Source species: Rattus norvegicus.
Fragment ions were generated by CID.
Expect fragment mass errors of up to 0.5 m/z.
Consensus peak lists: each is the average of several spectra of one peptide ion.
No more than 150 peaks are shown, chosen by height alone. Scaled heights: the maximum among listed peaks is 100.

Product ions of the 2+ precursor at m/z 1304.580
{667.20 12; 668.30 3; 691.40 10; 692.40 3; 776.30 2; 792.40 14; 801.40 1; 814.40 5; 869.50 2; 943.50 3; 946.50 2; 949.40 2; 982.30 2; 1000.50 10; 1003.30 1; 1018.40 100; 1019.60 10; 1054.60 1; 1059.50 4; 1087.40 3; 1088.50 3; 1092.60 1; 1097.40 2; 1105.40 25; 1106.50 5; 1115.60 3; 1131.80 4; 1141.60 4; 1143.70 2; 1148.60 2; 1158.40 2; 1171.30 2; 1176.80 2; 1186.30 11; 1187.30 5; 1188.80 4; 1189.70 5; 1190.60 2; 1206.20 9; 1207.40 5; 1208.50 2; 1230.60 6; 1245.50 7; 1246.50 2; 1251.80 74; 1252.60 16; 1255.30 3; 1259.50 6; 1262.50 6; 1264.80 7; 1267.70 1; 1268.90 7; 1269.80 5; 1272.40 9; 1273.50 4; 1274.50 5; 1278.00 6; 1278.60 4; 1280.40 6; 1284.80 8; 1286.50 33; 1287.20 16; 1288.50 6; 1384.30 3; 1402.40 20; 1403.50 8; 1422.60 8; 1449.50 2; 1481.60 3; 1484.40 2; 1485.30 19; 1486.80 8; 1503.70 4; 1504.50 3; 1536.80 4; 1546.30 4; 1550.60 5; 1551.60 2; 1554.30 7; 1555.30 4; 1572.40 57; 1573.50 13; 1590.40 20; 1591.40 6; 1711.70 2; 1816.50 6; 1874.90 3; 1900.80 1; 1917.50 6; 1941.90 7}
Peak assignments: y7 = 691.40, y8 +T = 792.40, y10 +PE = 1018.40, y11 +S = 1105.40, y14 +DTT = 1422.60, y16 +GA = 1550.60, y19 +FED = 1941.90, y22 2+ +IQV = 1141.60, b6 = 667.20, b7 +F = 814.40, b8 +E = 943.50, b10 +DG = 1115.60, b11 +A = 1186.30, b13 +DT = 1402.40, b14 +T = 1503.70, b15 +S = 1590.40, b17 +PE = 1816.50, y10-H2O = 1000.50, b10-H2O = 1097.40, b15-H2O = 1572.40, a11 = 1158.40, b6 isotope = 668.30, y7 isotope = 692.40, y10 isotope = 1019.60, y11 isotope = 1106.50, b11 isotope = 1187.30, b13 isotope = 1403.50, b14 isotope = 1504.50, y16 isotope = 1551.60, b15-H2O isotope = 1573.50, b15 isotope = 1591.40
Rank 1: Q(-17.03)SQIQVFEDGADTTSPETPDSSASK
P(correct): 99%
Close rivals: none in contention
Bond coverage: 12 of 24; Source protein: Dynactin subunit 1 (Dctn1, P28023); Location: 91-115; Order not fixed by the main ion series: Q1-Q3, I4-V6, D12-T13, P16-E17, P19-K25